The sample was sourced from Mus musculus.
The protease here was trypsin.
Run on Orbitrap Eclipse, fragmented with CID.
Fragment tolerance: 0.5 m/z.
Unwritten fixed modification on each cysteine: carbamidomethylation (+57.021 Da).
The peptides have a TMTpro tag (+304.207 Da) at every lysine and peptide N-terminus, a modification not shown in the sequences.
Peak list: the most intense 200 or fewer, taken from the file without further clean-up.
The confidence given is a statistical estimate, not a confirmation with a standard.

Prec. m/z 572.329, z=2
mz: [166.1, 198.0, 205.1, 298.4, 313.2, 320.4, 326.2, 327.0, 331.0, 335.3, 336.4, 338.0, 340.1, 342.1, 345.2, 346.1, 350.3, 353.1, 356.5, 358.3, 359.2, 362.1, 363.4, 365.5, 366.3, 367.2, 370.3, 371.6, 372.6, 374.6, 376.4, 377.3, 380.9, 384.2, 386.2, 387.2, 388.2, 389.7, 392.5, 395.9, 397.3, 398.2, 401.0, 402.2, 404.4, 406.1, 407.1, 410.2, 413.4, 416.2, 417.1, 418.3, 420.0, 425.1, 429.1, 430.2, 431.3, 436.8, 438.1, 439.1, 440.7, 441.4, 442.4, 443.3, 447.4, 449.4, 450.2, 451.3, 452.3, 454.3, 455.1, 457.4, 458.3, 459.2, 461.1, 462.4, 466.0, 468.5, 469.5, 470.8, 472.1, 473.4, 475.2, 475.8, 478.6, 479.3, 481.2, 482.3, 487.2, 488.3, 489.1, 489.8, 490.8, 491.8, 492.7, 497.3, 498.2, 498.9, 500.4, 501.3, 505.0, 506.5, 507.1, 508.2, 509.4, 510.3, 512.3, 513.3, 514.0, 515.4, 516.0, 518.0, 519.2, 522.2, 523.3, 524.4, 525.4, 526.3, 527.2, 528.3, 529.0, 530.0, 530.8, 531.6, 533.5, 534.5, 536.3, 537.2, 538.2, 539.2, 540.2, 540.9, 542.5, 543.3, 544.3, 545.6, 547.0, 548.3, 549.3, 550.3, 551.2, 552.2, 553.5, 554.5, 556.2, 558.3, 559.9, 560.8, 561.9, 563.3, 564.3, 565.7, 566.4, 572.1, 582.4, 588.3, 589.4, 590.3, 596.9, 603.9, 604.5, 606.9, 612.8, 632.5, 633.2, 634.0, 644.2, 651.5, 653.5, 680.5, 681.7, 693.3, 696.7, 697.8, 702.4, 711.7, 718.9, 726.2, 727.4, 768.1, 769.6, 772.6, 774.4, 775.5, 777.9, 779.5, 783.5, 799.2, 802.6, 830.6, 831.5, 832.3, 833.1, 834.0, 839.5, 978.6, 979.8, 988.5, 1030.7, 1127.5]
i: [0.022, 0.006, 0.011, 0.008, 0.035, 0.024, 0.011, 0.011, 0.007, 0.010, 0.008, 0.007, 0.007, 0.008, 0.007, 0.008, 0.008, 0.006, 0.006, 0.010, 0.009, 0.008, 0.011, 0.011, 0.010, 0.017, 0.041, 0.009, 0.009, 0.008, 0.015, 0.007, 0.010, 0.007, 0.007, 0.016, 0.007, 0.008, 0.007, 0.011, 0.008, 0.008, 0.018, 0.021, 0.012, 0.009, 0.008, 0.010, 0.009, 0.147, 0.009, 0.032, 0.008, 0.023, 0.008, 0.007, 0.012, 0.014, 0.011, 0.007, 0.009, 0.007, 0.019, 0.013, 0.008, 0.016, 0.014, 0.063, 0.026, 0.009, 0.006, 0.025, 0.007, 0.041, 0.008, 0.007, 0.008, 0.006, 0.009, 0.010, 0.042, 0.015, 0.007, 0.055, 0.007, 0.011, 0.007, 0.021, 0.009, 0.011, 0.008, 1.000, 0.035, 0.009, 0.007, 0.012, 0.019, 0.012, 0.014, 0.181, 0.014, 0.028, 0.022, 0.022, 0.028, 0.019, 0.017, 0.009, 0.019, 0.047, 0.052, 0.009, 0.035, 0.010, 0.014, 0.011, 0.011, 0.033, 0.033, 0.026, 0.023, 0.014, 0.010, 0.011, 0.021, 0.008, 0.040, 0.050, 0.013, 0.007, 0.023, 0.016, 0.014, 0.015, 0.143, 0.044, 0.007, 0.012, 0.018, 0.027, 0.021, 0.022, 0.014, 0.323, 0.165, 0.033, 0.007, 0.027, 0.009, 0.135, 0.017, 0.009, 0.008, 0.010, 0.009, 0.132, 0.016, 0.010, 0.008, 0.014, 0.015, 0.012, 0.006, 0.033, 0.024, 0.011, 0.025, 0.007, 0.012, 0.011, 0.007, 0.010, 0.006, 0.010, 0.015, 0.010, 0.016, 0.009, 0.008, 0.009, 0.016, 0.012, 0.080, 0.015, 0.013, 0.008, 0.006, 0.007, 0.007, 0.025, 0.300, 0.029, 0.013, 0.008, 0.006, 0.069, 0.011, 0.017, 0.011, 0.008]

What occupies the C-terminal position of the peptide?
F, that is, phenylalanine.

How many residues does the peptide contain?
A total of 7 residues.

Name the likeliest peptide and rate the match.
#1 LGIWGFF | 99%

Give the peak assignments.
y1 166.1
y2 313.2
y3 370.3
y4 556.2
b1 418.3
b3 588.3
b4 774.4
b5 831.5
b6 978.6
b2-H2O 457.4
parent-H2O²⁺ 563.3
b2-H2O+i 458.3
b3+i 589.4
b4+i 775.5
b5+i 832.3
b6+i 979.8

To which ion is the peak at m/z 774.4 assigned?
Ion: b4. m/z: 774.4. Corresponds to the first 4 residues (LGIW), charge 1+.

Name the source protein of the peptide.
Liver carboxylesterase 1 (Ces1, Q8VCC2), residues 172 to 178; it is shared, with other genes numbering 2.

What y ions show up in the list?
y1, y2, y3 and y4.

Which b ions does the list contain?
b1, b3, b4, b5 and b6.